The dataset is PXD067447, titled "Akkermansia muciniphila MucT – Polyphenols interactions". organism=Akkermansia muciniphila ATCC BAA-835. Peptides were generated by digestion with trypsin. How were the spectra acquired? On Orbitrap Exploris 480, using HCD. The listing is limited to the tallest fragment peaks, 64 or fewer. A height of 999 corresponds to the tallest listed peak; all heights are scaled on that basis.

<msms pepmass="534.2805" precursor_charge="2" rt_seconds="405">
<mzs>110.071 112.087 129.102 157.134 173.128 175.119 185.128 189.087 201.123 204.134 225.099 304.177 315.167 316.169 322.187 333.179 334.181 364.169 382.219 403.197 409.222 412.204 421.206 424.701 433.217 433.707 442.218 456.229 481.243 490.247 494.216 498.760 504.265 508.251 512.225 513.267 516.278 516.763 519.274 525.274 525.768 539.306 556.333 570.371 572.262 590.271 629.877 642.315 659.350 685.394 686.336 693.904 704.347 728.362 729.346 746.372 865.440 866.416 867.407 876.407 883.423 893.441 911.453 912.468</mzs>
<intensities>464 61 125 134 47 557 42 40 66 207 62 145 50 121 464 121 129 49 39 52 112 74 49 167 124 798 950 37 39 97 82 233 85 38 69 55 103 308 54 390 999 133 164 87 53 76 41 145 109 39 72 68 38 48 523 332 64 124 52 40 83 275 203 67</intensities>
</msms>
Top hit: ALHSCPQRR [99%]
PTMs: none; Calculated monoisotopic mass: 1066.5454 Da; Error: +1.0 ppm; Intensity explained: 74%; Bond coverage: 6 of 8; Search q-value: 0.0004; Protein: Small ribosomal subunit protein uS12 (rpsL, B2UMU4); Position in protein: 23-31; Protein's organism: Akkermansia muciniphila; Precursor neutral mass: 1066.546 Da; Order taken from the database: P6-R8
Marked peaks: y1 175.119 | y4 556.333 | y5 659.350 | y6 746.372 | y7 883.423 | y7^2 442.218 | y8^2 498.760 | b2 185.128 | b3 322.187 | b4 409.222 | b5 512.225 | b8 893.441 | y4-NH3 539.306 | y5-NH3 642.315 | y6-H2O 728.362 | y6-NH3 729.346 | y7-NH3 866.416 | y7-H2O^2 433.217 | y7-NH3^2 433.707 | y8-NH3^2 490.247 | b3-H2O 304.177 | b5-H2O 494.216 | b8-NH3 876.407 | a2 157.134 | a8 865.440 | p-H2O^2 525.274 | p-NH3^2 525.768 | internal HS 225.099 | internal PQR 382.219 | imm H 110.071 | imm R-NH3 112.087